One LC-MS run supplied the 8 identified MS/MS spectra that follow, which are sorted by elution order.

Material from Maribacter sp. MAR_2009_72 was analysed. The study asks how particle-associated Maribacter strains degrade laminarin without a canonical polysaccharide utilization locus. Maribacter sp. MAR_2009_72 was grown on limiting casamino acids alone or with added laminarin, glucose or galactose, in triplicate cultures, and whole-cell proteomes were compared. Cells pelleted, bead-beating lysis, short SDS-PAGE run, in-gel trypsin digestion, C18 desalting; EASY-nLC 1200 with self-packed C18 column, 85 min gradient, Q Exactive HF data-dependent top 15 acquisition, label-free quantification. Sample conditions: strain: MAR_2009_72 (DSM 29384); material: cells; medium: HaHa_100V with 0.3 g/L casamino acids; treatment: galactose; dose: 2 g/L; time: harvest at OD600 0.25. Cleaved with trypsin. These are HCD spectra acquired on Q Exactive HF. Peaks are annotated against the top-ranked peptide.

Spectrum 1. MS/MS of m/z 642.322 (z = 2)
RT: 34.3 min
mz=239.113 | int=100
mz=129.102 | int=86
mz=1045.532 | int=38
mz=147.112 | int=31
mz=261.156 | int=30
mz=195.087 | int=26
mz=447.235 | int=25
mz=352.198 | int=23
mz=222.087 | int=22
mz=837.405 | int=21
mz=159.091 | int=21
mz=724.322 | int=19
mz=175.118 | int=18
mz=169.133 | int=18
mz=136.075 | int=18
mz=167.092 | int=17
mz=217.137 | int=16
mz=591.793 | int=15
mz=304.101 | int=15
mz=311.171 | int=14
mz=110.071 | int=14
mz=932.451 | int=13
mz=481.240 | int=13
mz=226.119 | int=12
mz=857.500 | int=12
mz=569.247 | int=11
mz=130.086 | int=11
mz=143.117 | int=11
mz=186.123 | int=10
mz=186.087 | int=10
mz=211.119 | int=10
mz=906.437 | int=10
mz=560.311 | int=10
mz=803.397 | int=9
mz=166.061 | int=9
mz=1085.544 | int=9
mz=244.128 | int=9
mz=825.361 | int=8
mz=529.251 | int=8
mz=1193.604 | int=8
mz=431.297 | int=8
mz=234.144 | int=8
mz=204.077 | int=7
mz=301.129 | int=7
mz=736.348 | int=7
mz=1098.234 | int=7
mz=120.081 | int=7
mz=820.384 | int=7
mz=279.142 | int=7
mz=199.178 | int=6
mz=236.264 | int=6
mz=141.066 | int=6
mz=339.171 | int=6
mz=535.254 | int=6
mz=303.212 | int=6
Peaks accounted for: y1+ +K (147.112); y2+ +N (261.156); y3+ +W (447.235); y4+ +I (560.311); y6+ +NE (803.397); y7+ +E (932.451); y8+ +L (1045.532); y9++ +H (591.793); b2+ +TH (239.113); b3+ +L (352.198); b4+ +E (481.240); b6+ +NE (724.322); b7+ +I (837.405); y1-H2O+ (129.102); y1-NH3+ (130.086); y2-NH3+ (244.128); b7-NH3+ (820.384); a2+ (211.119); WN internal (301.129); Imm-H (110.071); Imm-W (159.091)
Candidate sequences:
1. THLENEIWNK (99%)
Calculated mass: 1282.6306 Da
Order not shown by the fragments: N5-E6

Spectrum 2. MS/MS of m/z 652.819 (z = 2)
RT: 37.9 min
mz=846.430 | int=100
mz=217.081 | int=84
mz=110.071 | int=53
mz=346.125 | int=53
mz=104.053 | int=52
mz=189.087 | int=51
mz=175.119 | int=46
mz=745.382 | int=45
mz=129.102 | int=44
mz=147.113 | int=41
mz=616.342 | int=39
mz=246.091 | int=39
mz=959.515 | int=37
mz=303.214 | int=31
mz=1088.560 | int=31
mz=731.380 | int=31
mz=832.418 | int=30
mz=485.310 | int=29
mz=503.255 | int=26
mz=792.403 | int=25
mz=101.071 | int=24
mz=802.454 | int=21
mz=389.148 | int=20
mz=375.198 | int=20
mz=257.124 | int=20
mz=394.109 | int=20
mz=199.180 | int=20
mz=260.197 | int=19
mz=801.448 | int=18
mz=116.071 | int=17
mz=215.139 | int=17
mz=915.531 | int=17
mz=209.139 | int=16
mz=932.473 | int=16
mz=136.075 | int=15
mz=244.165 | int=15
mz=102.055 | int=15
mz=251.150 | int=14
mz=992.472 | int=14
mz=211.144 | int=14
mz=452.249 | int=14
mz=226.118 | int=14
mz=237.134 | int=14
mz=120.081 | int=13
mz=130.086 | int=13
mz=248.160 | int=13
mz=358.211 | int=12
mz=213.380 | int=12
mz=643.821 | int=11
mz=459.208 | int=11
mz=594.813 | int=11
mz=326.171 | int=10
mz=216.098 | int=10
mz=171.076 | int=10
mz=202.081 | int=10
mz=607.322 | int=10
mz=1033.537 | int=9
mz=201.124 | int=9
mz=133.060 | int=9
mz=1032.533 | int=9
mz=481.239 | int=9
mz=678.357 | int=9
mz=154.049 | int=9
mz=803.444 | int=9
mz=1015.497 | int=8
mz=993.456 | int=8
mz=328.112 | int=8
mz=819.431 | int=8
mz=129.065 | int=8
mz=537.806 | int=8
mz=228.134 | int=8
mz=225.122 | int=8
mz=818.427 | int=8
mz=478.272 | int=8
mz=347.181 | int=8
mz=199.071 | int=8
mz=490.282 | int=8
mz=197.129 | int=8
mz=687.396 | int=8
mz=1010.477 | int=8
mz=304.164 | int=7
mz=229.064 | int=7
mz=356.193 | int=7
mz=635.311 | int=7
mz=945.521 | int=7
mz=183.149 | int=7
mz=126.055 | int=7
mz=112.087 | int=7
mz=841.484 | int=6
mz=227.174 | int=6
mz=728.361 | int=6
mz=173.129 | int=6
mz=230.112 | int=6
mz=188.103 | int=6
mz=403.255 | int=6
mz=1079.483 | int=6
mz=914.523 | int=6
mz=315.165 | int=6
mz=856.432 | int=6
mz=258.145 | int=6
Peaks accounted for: y1+ +R (175.119); y2+ +E (304.164); y3+ +A (375.198); y4+ +Q (503.255); y5+ +L (616.342); y6+ +E (745.382); y7+ +T (846.430); y8+ +L (959.515); y9+ +E (1088.560); b2+ +SE (217.081); b3+ +E (346.125); b4+ +L (459.208); y6-NH3+ (728.361); b2-H2O+ (199.071); b3-H2O+ (328.112); a2+ (189.087); Imm-Q (101.071); Imm-E (102.055); Imm-R-NH3 (112.087)
Candidate sequences:
1. SEELTELQAER (99%)
Calculated mass: 1303.6256 Da
Order not shown by the fragments: S1-E2

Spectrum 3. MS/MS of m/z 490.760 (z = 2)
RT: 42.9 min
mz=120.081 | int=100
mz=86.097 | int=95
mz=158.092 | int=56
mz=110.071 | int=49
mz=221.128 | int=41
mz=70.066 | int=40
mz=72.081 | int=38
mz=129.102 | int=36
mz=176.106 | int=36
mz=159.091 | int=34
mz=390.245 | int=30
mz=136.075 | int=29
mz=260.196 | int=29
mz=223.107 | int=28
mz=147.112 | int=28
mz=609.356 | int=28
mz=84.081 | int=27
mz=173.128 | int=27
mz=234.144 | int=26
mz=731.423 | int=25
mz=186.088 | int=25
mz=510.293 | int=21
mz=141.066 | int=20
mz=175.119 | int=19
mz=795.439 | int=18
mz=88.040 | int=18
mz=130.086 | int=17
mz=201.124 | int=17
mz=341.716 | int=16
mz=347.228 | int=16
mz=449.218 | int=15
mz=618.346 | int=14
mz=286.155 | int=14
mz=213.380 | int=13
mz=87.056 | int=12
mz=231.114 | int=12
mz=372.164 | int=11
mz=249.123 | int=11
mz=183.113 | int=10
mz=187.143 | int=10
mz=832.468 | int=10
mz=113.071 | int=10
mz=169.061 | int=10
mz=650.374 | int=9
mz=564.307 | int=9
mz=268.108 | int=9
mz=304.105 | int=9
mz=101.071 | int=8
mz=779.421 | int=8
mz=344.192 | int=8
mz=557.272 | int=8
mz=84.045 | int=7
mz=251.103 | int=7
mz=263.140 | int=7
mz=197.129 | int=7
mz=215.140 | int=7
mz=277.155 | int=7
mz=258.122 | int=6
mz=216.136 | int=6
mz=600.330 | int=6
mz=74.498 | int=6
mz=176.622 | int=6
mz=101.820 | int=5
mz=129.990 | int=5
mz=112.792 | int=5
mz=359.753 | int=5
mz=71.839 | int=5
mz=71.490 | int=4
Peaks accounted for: y1+ +K (147.112); y2+ +S (234.144); y3+ +I (347.228); y4+ +Y (510.293); y5+ +V (609.356); y6+ +W (795.439); b2+ +NA (186.088); b3+ +W (372.164); y1-H2O+ (129.102); y1-NH3+ (130.086); y2-H2O+ (216.136); b2-NH3+ (169.061); a1+ (87.056); a2+ (158.092); WVY internal (449.218); Imm-V (72.081); Imm-K-NH3 (84.081); Imm-L/I (86.097); Imm-Y (136.075); Imm-W (159.091)
Candidate sequences:
1. NAWVYISK (90%)
Calculated mass: 979.5127 Da
Order not shown by the fragments: N1-A2

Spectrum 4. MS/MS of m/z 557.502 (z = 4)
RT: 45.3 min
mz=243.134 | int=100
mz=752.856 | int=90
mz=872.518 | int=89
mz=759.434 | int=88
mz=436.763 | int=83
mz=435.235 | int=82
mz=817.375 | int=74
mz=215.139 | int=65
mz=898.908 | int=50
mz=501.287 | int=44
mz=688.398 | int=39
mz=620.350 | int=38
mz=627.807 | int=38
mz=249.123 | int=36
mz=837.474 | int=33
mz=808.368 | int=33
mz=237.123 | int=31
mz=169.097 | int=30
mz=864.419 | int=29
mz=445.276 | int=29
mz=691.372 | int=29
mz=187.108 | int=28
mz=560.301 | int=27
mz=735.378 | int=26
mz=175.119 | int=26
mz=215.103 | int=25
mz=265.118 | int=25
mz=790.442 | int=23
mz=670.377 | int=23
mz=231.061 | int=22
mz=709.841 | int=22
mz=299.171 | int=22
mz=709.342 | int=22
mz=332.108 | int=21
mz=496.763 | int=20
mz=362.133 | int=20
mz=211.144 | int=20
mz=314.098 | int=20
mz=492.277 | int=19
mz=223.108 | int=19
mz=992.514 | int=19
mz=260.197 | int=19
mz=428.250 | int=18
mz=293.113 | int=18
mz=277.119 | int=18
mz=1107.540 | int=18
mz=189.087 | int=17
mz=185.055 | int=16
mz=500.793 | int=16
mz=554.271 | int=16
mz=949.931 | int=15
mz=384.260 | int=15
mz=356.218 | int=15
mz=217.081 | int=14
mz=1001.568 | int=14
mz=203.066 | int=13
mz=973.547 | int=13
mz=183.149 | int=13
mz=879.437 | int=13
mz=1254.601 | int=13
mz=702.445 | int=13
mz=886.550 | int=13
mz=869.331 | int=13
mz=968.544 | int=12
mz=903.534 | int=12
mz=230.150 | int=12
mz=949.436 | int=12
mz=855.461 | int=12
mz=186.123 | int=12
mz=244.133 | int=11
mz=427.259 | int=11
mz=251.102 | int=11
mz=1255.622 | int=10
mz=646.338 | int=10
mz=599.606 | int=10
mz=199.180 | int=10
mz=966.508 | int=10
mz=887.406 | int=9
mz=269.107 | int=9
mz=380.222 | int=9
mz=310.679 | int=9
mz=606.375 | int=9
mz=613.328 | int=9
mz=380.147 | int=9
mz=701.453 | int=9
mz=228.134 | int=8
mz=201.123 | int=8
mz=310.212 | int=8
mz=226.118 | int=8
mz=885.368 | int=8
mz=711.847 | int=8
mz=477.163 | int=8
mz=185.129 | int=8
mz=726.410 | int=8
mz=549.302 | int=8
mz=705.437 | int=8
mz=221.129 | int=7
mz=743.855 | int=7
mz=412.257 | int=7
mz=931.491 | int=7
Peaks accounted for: y1+ +R (175.119); y3+ +PY (435.235); y5+ +GK (620.350); y5++ (310.679); y6+ +D (735.378); y7+ +E (864.419); y8+ +K (992.514); y8++ (496.763); y9+ +D (1107.540); y9++ (554.271); y10+ +F (1254.601); y10++ (627.807); y11++ +Y (709.342); y12++ +S (752.856); y13++ +E (817.375); y14++ +Y (898.908); y14+++ (599.606); y15++ +T (949.436); b2+ +VD (215.103); y12-H2O++ (743.855); y13-H2O++ (808.368); a2+ (187.108); DDT-H2O internal (314.098); DDT internal (332.108); DTY-H2O internal (362.133); DTY internal (380.147); y11++ isotope (709.841); y15++ isotope (949.931)
Candidate sequences:
1. VDDTYESYFDKEDGKPYR (99%)
Calculated mass: 2225.9753 Da
Order not shown by the fragments: V1-D2, G14-K15, P16-Y17

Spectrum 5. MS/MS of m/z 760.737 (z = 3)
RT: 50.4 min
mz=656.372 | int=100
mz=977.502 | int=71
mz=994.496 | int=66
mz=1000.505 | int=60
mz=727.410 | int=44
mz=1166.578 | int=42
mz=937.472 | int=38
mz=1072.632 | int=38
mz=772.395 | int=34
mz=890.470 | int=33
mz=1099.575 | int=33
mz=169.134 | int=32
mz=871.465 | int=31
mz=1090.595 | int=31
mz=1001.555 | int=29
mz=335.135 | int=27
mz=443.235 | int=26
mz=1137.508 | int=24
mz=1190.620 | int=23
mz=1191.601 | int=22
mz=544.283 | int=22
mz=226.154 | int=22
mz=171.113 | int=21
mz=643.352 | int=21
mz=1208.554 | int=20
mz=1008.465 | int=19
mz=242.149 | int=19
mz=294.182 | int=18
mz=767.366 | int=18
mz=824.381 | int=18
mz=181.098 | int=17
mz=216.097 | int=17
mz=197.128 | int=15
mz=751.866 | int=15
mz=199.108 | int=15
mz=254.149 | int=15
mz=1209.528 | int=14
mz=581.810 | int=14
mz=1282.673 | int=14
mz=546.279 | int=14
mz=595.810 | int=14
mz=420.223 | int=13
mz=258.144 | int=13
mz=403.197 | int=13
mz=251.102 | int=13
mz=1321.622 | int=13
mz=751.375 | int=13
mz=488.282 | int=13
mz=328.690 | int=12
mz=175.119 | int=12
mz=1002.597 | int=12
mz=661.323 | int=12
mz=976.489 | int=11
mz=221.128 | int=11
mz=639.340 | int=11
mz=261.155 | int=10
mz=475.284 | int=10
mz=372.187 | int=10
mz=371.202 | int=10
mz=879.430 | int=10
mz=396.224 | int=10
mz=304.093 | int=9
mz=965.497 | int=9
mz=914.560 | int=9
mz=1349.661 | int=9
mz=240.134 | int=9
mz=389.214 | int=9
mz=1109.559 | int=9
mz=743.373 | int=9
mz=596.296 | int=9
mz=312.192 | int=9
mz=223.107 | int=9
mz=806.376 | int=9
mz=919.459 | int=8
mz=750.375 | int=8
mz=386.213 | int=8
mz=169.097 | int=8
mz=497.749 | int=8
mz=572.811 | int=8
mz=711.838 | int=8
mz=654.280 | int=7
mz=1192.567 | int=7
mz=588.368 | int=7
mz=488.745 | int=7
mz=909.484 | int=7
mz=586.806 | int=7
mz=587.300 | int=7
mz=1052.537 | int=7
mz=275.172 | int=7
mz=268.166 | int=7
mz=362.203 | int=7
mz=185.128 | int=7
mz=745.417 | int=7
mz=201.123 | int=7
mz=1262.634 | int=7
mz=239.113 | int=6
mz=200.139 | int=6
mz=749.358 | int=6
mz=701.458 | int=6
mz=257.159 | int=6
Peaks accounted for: y2+ +NK (261.155); y3+ +Q (389.214); y4+ +V (488.282); y6+ +PA (656.372); y6++ (328.690); y7+ +A (727.410); y8+ +Y (890.470); y9+ +S (977.502); y10+ +I (1090.595); b6+ (654.280); b7+ +I (767.366); b8+ +G (824.381); b9+ +L (937.472); b10+ +G (994.496); b10++ (497.749); b11++ +P (546.279); b12+ +V (1190.620); b12++ (595.810); y3-H2O+ (371.202); y3-NH3+ (372.187); y6-NH3+ (639.340); b7-H2O+ (749.358); b8-H2O+ (806.376); b9-H2O+ (919.459); b10-H2O+ (976.489); b10-H2O++ (488.745); b12-H2O++ (586.806); b12-NH3++ (587.300); b13-H2O++ (643.352); a9+ (909.484); APA internal (240.134); GPV internal (254.149); LGP internal (268.166); PAVQ internal (396.224); YAPA internal (403.197)
Candidate sequences:
1. TQGHTEIGLGPVISYAPAVQNK (99%)
Calculated mass: 2279.1910 Da
Order not shown by the fragments: T1-E6, P17-A18, N21-K22

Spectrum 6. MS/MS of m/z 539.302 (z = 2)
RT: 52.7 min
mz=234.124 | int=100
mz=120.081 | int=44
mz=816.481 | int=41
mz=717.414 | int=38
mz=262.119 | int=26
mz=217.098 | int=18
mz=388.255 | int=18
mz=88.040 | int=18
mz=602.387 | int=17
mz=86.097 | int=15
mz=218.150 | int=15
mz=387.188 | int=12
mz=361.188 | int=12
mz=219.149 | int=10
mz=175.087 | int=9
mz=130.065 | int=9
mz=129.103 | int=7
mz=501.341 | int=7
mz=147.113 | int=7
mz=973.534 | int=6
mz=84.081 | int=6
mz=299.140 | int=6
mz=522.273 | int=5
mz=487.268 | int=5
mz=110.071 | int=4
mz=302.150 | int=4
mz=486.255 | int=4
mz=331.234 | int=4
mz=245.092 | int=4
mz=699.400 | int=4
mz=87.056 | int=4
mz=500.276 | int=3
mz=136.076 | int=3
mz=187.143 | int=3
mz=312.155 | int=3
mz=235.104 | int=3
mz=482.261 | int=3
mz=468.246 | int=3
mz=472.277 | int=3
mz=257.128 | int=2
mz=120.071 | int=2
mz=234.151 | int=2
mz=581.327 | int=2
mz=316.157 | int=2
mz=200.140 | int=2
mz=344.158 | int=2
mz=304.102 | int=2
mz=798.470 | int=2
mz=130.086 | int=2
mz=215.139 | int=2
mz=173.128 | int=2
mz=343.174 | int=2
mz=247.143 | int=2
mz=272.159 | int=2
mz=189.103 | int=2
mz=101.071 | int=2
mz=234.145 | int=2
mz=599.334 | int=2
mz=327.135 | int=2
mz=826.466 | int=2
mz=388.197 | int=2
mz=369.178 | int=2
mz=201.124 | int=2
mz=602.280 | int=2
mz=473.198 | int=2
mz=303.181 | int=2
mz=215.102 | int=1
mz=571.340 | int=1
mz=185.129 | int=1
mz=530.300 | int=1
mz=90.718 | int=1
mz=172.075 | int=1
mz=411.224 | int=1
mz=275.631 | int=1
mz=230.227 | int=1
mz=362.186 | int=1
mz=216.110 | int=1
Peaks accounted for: y1+ +K (147.113); y2+ +A (218.150); y3+ +I (331.234); y4+ +G (388.255); y5+ +I (501.341); y6+ +T (602.387); y7+ +D (717.414); y8+ +V (816.481); b2+ +NF (262.119); b3+ +V (361.188); y1-H2O+ (129.103); y1-NH3+ (130.086); y2-H2O+ (200.140); y2-NH3+ (201.124); y7-H2O+ (699.400); y8-H2O+ (798.470); b2-NH3+ (245.092); b3-H2O+ (343.174); b3-NH3+ (344.158); a1+ (87.056); a2+ (234.124); p-H2O++ (530.300); IA internal (185.129); TI-CO internal (187.143); VD internal (215.102); TI internal (215.139); FV-CO internal (219.149); FV internal (247.143); TIG internal (272.159); DTIG internal (387.188); Imm-K-NH3 (84.081); Imm-L/I (86.097); Imm-D (88.040); Imm-F (120.081)
Candidate sequences:
1. NFVDTIGIAK (99%)
Calculated mass: 1076.5866 Da
Order not shown by the fragments: N1-F2

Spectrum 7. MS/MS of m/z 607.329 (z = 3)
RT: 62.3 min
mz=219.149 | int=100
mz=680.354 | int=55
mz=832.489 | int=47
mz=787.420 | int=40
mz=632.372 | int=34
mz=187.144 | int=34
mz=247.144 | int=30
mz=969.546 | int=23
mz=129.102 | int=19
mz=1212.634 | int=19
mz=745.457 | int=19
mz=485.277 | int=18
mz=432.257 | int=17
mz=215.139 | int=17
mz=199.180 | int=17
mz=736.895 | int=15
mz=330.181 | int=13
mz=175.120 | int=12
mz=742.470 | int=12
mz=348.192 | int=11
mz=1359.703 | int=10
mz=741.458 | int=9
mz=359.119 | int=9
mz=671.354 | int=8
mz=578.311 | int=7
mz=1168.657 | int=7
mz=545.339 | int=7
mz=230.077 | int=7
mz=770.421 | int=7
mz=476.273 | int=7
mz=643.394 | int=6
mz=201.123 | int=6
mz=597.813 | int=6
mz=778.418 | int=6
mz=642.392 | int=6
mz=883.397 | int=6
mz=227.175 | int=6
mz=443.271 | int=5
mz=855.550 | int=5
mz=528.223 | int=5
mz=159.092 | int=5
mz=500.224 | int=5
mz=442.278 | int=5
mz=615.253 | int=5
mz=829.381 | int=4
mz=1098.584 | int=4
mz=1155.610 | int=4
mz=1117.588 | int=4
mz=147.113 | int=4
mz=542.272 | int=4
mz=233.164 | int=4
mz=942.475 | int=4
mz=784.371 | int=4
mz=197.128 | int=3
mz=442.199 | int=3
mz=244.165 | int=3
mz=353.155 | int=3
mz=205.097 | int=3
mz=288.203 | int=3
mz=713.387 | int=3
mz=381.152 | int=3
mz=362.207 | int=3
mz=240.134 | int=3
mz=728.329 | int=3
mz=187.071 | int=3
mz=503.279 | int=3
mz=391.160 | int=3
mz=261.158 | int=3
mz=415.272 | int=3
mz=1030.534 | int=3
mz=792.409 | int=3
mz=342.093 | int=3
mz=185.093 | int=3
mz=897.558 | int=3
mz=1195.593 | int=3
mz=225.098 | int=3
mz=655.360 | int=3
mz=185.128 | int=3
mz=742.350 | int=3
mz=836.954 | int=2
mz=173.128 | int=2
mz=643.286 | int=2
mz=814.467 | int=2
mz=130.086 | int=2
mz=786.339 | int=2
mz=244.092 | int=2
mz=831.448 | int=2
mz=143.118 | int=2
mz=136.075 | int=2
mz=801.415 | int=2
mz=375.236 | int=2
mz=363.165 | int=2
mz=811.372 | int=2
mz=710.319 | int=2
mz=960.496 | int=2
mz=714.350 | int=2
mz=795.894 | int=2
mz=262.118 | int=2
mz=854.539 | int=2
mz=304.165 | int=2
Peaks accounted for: y1+ +R (175.120); y2+ +I (288.203); y3+ +S (375.236); y4+ +G (432.257); y5+ +I (545.339); y6+ +S (632.372); y7+ +I (745.457); y8+ +S (832.489); y9+ +H (969.546); y9++ (485.277); y10+ +E (1098.584); y11+ +G (1155.610); y11++ (578.311); y12+ +G (1212.634); y13+ +F (1359.703); y13++ (680.354); y14++ +L (736.895); y15++ +T (787.420); y16++ +V (836.954); b2+ +FV (247.144); b3+ +T (348.192); y9-H2O++ (476.273); y12-H2O++ (597.813); y13-H2O++ (671.354); y15-H2O++ (778.418); b3-H2O+ (330.181); a2+ (219.149); VT-CO internal (173.128); GE internal (187.071); TL-CO internal (187.144); TL-H2O internal (197.128); VT internal (201.123); FG internal (205.097); TL internal (215.139); HS internal (225.098); LF-CO internal (233.164); GGE internal (244.092); LF internal (261.158); FGG internal (262.118); TLF internal (362.207); GGEH internal (381.152); FGGE internal (391.160)
Candidate sequences:
1. FVTLFGGEHSISIGSIR (99%)
Calculated mass: 1818.9628 Da
Order not shown by the fragments: none

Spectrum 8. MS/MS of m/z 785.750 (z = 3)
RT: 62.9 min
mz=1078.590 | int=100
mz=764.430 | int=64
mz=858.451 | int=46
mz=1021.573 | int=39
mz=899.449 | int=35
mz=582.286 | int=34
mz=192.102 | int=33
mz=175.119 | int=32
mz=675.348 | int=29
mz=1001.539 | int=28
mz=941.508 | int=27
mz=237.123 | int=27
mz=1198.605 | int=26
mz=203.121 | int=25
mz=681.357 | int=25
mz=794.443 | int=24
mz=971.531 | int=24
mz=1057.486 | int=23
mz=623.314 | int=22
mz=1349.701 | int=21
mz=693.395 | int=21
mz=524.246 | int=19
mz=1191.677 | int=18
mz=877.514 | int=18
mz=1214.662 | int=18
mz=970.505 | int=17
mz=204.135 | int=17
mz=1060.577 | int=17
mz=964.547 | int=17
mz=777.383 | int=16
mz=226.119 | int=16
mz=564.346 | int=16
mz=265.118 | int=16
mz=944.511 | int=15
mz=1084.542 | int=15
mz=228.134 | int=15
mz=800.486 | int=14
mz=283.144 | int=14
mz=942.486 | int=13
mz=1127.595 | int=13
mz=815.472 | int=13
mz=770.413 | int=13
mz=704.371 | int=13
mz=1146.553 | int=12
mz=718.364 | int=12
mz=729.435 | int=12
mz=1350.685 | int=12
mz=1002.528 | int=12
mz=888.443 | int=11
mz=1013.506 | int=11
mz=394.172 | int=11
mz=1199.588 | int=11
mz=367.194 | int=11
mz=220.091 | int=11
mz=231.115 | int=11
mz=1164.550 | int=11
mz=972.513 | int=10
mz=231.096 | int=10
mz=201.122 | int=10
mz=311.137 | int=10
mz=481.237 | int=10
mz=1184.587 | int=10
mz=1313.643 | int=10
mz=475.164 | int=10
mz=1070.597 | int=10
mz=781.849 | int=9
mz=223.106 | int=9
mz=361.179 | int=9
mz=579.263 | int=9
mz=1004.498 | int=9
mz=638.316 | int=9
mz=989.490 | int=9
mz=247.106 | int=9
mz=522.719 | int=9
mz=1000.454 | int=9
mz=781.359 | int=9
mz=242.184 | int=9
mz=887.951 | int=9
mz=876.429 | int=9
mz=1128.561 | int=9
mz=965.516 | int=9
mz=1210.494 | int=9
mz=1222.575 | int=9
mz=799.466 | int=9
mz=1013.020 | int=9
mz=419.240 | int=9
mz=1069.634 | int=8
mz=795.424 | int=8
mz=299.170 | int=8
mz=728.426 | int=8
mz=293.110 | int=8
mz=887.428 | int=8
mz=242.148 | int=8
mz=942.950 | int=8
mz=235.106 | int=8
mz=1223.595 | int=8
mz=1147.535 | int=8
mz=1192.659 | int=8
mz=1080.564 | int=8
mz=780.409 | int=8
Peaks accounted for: y1+ +R (175.119); y4+ +YLI (564.346); y5+ +E (693.395); y6+ +A (764.430); y7+ +I (877.514); y8+ +S (964.547); y9+ +G (1021.573); y10+ +G (1078.590); y11+ +L (1191.677); b6+ (704.371); b12+ (1164.550); y10-H2O+ (1060.577); b2-NH3+ (226.119); b9-H2O+ (887.428); b12-H2O+ (1146.553); b12-NH3+ (1147.535); LGG internal (228.134)
Candidate sequences:
1. NKNYALSGGTGTLGGSIAEYLIR (90%)
Calculated mass: 2354.2230 Da
Order not shown by the fragments: N1-L6, S7-T12, Y20-I22
Further peaks fit a co-eluting peptide: IKDDGFTQHDAWFLVTNYGK, charge 3, m/z 785.72; its peaks: y2+ (204.135); y4+ (481.237); y5+ (582.286); y6+ (681.357); b7+ (777.383); y7+ (794.443); y8+ (941.508); y9+ (1127.595)